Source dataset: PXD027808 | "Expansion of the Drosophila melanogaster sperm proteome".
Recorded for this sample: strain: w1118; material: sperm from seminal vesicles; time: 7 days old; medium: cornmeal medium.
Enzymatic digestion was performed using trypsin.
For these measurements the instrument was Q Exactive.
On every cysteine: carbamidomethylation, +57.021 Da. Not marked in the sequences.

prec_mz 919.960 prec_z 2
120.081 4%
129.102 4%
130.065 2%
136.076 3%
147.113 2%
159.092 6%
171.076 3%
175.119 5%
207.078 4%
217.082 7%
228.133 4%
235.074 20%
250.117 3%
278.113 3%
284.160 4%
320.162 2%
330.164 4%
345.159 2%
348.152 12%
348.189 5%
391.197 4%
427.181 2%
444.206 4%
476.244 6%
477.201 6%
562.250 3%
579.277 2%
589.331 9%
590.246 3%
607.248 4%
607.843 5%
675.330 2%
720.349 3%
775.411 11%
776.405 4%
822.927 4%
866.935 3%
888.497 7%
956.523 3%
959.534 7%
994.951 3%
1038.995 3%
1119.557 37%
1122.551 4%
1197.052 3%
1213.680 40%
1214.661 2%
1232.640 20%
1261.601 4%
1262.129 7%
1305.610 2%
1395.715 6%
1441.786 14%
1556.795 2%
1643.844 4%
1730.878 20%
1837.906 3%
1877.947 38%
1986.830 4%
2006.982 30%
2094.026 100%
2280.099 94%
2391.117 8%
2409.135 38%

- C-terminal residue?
  Lysine, written K.

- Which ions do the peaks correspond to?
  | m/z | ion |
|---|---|
| 147.113 | y1 |
| 348.189 | y3 |
| 476.244 | y4 |
| 589.331 | y5 |
| 775.411 | y6 |
| 888.497 | y7 |
| 959.534 | y8 |
| 1119.557 | y9 |
| 1232.640 | y10 |
| 1395.715 | y11 |
| 217.082 | b2 |
| 330.164 | b3 |
| 444.206 | b4 |
| 720.349 | b6 |
| 129.102 | y1-H2O |
| 427.181 | b4-NH3 |
| 590.246 | b5-NH3 |
| 345.159 | internal ICA |
| 391.197 | internal LNY |
| 136.076 | imm Y |
| 159.092 | imm W |

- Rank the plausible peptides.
  TDLNYICALWLQSNK - almost certain, 99%
Apparently also in the isolation window: M(ox)SLEWSEFSSDLDTRPNAWSILR (3+), giving y1 175.119, b2 235.074, b4 477.201, y10 1213.680, y12 1441.786, y14 1643.844, y15 1730.878, y16 1877.947, y17 2006.982, y18 2094.026, y19 2280.099, y20 2409.135